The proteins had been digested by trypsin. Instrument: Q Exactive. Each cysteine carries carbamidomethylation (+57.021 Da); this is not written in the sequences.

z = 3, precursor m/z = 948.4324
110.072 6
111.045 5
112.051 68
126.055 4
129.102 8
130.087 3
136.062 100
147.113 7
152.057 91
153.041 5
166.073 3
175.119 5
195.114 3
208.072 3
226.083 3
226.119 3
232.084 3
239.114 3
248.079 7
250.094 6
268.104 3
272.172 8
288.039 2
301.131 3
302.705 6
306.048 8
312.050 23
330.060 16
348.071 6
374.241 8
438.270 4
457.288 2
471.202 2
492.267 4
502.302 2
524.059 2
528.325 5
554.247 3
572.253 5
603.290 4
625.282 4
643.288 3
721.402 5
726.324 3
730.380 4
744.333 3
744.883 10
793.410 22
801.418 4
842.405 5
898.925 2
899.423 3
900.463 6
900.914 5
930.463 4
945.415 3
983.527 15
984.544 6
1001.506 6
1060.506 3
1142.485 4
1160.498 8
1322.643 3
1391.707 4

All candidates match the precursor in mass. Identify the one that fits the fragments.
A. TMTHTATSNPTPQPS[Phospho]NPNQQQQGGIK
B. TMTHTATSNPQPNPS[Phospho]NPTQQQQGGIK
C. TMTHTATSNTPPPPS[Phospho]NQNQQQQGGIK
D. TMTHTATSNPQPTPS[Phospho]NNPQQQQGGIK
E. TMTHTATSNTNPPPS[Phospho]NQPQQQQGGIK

E (TMTHTATSNTNPPPS[Phospho]NQPQQQQGGIK).

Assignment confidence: 99%
Assigned peaks:
m/z 110.072: imm. H
m/z 129.102: y1-H2O
m/z 130.087: y1-NH3
m/z 147.113: y1
m/z 374.241: y4
m/z 471.202: b4
m/z 492.267: y9 2+
m/z 502.302: y5
m/z 554.247: b5-H2O
m/z 572.253: b5
m/z 625.282: b6-H2O
m/z 643.288: b6
m/z 726.324: b14 2+
m/z 744.333: b7
m/z 744.883: y14-H3PO4 2+
m/z 793.410: y15-H3PO4 2+
m/z 842.405: y15 2+
m/z 899.423: y16 2+
m/z 945.415: b9
m/z 983.527: y9
m/z 1001.506: y19-H3PO4 2+
m/z 1142.485: b11-H2O
m/z 1160.498: b11
m/z 1322.643: y25-H3PO4 2+
m/z 1391.707: y13-H3PO4